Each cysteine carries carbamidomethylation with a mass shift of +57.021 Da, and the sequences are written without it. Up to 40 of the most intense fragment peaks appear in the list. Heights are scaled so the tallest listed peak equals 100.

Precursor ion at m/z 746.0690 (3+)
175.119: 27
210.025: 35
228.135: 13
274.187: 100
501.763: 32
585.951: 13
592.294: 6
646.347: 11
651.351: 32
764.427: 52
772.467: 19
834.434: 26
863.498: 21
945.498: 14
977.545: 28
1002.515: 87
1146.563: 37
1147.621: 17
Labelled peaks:
175.119	y1 +R
274.187	y2 +V
646.347	y6
834.434	y8 +ST
1002.515	y10 +PA
501.763	y10^2
1146.563	y12 +GS
651.351	b6
764.427	b7 +L
863.498	b8 +V
977.545	b9 +N
228.135	NL internal
Shortlist:
1. TDHALLLVNLGSPASTSVADVR, probability 90%
PTMs: none; Molecular formula: C96H162N28O33; Explained intensity: 82%; Bond coverage: 10 of 21; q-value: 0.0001; Protein: Ferrochelatase (hemH, Q88PV4); Organism: Pseudomonas putida

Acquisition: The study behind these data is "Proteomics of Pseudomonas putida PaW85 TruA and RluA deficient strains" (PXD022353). The sample comes from Pseudomonas putida KT2440. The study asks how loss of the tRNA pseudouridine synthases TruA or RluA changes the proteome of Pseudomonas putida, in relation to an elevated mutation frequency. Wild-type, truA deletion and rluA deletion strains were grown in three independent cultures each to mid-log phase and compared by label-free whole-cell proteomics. Recorded for this sample: strain: PaW85 (KT2440 isogenic); material: whole cells; genotype: truA deletion; medium: M9 glucose + casamino acids; time: mid-log phase. The digesting enzyme was trypsin. The experiment used LTQ Orbitrap XL as its mass spectrometer.